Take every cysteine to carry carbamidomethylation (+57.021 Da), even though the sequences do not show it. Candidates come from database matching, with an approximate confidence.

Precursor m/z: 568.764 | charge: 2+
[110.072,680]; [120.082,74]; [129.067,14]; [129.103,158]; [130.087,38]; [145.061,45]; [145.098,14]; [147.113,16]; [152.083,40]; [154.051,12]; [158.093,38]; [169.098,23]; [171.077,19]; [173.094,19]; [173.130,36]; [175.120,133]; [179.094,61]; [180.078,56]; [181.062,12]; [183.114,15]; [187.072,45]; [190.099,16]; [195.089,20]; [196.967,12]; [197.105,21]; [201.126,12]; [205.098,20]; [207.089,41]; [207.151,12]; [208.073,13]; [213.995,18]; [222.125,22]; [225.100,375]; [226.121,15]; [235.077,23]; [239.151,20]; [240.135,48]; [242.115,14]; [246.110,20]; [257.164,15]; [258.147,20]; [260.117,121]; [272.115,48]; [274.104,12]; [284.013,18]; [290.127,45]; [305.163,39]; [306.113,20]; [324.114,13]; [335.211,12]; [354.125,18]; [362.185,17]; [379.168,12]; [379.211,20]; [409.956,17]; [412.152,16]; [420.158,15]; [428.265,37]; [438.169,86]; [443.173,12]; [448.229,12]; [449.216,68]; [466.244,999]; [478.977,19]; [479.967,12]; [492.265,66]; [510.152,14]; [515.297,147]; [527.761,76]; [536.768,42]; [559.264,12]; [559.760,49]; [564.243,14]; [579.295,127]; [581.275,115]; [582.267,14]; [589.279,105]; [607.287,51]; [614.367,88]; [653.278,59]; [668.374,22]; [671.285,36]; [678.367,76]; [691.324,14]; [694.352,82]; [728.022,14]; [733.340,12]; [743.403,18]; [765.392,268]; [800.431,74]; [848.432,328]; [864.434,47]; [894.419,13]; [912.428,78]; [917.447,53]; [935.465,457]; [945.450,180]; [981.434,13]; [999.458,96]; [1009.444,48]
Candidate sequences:
1. HSM(+15.99)AIDSGFR - high, 99%
Modifications: oxidation on M3 | Calculated monoisotopic mass: 1135.5080 Da | Explained intensity: 63% | Protein: tRNA wybutosine-synthesizing protein 3 homolog (TYW3, Q6IPR3) | Precursor neutral mass: 1135.513 Da | Order not shown by the fragments: G8-F9
Identified fragments: 466.244 y4, 110.072 imm H, 935.465 y9-CH4SO, 225.100 b2, 848.432 y8-CH4SO, 765.392 y7, 175.120 y1, 581.275 y5, 999.458 y9, 694.352 y6, 912.428 y8, 120.082 imm F, 449.216 y4-NH3, 653.278 b6-H2O, 607.287 b6-CH4SO, 559.760 p-H2O^2, 145.061 int(SG), 536.768 p-CH4SO^2, 207.089 b2-H2O, 305.163 y2-NH3, 158.093 y1-NH3, 671.285 b6, 235.077 int(SM(+15.99)), 197.105 a2, 306.113 int(SM(+15.99)A), 379.211 y3, 205.098 int(GF), 354.125 b3-H2O, 362.185 y3-NH3, 564.243 y5-NH3, 894.419 y8-H2O, 443.173 b4, 448.229 y4-H2O

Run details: Origin (species): Homo sapiens. Fragmentation | HCD.